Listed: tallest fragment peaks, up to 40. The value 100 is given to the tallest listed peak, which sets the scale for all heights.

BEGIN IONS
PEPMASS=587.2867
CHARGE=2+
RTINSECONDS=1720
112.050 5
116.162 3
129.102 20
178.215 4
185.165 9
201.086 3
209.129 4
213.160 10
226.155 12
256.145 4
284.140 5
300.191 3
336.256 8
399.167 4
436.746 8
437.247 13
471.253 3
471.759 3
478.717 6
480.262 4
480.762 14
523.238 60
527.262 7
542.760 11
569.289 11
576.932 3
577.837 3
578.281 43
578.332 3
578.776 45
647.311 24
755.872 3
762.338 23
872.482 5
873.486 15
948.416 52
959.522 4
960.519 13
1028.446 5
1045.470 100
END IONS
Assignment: KPWDSRGQEA
How sure: 0.99
Modifications: none
Theoretical neutral mass: 1172.5574 Da
Precursor error: +1.2 ppm
Matched intensity: 70%
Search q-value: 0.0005
Protein: Sialic acid-binding Ig-like lectin 9 (SIGLEC9, Q9Y336)
Position in protein: 442-451
Taxon: Homo sapiens
Precursor neutral mass: 1172.559 Da
What each peak is:
647.311  y6
762.338  y7
948.416  y8
1045.470  y9
523.238  y9²⁺
226.155  b2
527.262  b4
542.760  b9²⁺
201.086  y2-H2O
1028.446  y9-NH3
209.129  b2-NH3
578.281  precursor-H2O²⁺
578.776  precursor-NH3²⁺
256.145  internal PW-CO
284.140  internal PW
399.167  internal PWD

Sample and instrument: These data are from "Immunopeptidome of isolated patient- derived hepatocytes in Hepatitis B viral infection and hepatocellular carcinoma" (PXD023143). The sample originates from Homo sapiens. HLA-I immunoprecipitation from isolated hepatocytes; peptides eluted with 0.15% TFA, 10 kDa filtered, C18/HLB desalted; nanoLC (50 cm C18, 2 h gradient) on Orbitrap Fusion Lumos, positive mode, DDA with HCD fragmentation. The spectra come from peptides that were not subjected to protease digestion. Fragmentation by HCD; spectra measured on Orbitrap Fusion Lumos.